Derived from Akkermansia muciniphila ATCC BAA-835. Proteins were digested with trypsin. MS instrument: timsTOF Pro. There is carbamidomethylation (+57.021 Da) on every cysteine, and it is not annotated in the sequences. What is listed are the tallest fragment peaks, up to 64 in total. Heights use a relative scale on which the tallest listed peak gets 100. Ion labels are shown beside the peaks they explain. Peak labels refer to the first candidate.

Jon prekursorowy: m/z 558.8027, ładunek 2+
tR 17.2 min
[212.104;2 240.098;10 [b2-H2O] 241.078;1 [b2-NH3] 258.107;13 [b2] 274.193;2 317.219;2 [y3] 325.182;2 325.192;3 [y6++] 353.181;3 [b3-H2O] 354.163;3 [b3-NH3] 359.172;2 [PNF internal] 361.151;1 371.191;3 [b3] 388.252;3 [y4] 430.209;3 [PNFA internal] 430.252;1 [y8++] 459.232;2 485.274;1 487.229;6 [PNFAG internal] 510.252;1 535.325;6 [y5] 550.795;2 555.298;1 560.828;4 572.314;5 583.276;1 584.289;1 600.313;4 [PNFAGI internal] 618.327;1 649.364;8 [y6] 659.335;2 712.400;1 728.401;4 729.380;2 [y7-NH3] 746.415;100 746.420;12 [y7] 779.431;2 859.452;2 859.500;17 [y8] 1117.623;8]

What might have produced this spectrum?
EQIPNFAGIK 99%

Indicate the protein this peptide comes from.
Dihydrodipicolinate synthetase (Amuc_1946, B2UNP3), residues 162 to 171.